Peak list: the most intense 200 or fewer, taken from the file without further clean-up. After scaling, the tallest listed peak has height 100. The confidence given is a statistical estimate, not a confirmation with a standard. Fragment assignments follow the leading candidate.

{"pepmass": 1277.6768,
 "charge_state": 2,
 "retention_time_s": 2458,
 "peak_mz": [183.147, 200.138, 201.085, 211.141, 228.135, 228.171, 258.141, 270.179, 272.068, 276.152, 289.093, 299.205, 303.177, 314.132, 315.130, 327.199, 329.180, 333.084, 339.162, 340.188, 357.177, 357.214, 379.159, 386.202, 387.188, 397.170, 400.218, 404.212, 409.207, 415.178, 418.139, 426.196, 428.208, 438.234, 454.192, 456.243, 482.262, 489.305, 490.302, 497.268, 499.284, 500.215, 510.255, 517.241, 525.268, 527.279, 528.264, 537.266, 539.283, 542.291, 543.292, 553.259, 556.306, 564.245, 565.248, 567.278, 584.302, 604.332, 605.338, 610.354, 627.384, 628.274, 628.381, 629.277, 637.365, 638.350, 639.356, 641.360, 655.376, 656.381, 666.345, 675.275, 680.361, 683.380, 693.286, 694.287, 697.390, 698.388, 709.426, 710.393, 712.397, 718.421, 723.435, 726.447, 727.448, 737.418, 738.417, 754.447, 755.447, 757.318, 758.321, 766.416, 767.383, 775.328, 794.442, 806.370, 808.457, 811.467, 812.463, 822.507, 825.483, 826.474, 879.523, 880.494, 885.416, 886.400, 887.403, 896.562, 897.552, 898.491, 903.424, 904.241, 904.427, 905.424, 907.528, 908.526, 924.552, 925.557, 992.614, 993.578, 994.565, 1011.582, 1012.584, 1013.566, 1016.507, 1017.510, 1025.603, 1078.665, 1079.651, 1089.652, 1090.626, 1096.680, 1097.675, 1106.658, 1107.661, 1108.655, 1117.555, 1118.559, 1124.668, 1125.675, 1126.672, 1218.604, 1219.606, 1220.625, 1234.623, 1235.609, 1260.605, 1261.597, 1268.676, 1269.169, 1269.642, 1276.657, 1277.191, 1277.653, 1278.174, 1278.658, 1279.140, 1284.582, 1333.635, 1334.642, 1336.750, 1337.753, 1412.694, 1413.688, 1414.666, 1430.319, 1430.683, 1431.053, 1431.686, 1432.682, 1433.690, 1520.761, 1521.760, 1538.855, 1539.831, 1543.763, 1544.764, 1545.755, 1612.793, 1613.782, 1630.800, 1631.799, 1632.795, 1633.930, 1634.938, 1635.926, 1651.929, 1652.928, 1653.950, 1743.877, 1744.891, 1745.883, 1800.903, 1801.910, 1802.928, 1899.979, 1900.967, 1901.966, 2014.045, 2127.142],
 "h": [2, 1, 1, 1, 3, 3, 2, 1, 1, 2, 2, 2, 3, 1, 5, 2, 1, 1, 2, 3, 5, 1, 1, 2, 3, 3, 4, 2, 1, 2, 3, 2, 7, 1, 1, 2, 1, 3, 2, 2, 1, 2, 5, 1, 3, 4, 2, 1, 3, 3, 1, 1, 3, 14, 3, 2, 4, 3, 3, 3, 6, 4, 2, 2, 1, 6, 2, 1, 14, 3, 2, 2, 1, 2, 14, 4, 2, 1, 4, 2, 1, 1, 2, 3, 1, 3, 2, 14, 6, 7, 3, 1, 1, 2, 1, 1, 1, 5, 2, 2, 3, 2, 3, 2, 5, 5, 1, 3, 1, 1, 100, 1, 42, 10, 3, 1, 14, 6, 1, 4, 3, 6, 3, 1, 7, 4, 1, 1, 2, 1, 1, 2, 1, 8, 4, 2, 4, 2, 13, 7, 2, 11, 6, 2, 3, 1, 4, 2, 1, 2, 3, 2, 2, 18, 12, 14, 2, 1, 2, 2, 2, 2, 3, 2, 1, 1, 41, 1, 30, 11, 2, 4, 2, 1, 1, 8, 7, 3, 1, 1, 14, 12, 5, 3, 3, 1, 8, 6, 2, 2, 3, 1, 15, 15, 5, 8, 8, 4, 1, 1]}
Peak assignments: 276.152 y2, 404.212 y3, 564.245 y4, 693.286 y5, 806.370 y6, 903.424 y7, 1016.507 y8, 1117.555 y9, 1218.604 y10, 1333.635 y11, 1430.683 y12, 1543.763 y13, 1630.800 y14, 1743.877 y15, 1800.903 y16, 1899.979 y17, 228.171 b2, 299.205 b3, 542.291 b5, 655.376 b6, 754.447 b7, 811.467 b8, 924.552 b9, 1011.582 b10, 1124.668 b11, 1336.750 b13, 1538.855 b15, 1651.929 b16, 826.474 b16^2, 258.141 y2-H2O, 386.202 y3-H2O, 387.188 y3-NH3, 675.275 y5-H2O, 885.416 y7-H2O, 886.400 y7-NH3, 1612.793 y14-H2O, 1613.782 y14-NH3, 211.141 b2-NH3, 525.268 b5-NH3, 637.365 b6-H2O, 638.350 b6-NH3, 737.418 b7-NH3, 794.442 b8-NH3, 907.528 b9-NH3, 993.578 b10-H2O, 994.565 b10-NH3, 1106.658 b11-H2O, 710.393 b14-H2O^2, 1633.930 b16-H2O, 627.384 a6, 726.447 a7, 896.562 a9, 1096.680 a11, 1268.676 p-H2O^2, 1269.169 p-NH3^2, 200.138 internal KA, 201.085 internal AE, 228.135 internal NI, 270.179 internal IVG, 315.130 internal AEN, 329.180 internal KAE, 340.188 internal PIE, 357.177 internal ENI, 357.214 internal VGLS, 418.139 internal EC[+57.0215]Q, 456.243 internal ENIV, 500.215 internal PIEC[+57.0215], 528.264 internal PDTTI, 628.274 internal PIEC[+57.0215]Q, 757.318 internal PIEC[+57.0215]QE, 543.292 b5+i, 565.248 y4+i, 629.277 internal PIEC[+57.0215]Q+i, 639.356 b6-NH3+i, 656.381 b6+i, 694.287 y5+i, 727.448 a7+i, 738.417 b7-NH3+i, 755.447 b7+i, 758.321 internal PIEC[+57.0215]QE+i, 887.403 y7-NH3+i, 904.427 y7+i, 905.424 y7+2i, 908.526 b9-NH3+i, 925.557 b9+i, 1012.584 b10+i, 1017.510 y8+i, 1097.675 a11+i, 1107.661 b11-H2O+i, 1108.655 b11-H2O+2i, 1118.559 y9+i, 1125.675 b11+i, 1126.672 b11+2i, 1219.606 y10+i, 1334.642 y11+i, 1337.753 b13+i, 1431.686 y12+i, 1432.682 y12+2i, 1433.690 y12+3i, 1544.764 y13+i, 1545.755 y13+2i, 1631.799 y14+i, 1632.795 y14+2i, 1634.938 b16-H2O+i, 1652.928 b16+i, 1744.891 y15+i, 1745.883 y15+2i, 1801.910 y16+i, 1802.928 y16+2i, 1900.967 y17+i, 1901.966 y17+2i
Peptide call: VKAENIVGLSLPDTTIPIEC[+57.0215]QEK
Confidence in the match: secure
Also possible: none
Chemical formula: C111H188N28O38S; Theoretical neutral mass: 2553.3360 Da; Precursor mass error: +1.2 ppm; Explained intensity: 77%; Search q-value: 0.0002; Precursor neutral mass: 2553.339 Da; Order not fixed by the main ion series: V1-K2, E4-N5, E22-K23

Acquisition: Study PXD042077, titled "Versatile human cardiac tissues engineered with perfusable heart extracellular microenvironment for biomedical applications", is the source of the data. The sample originates from Sus scrofa domesticus. The sample: material: decellularized heart extracellular matrix hydrogel. The protease used was trypsin. Instrument: Q Exactive HF; fragmentation: HCD.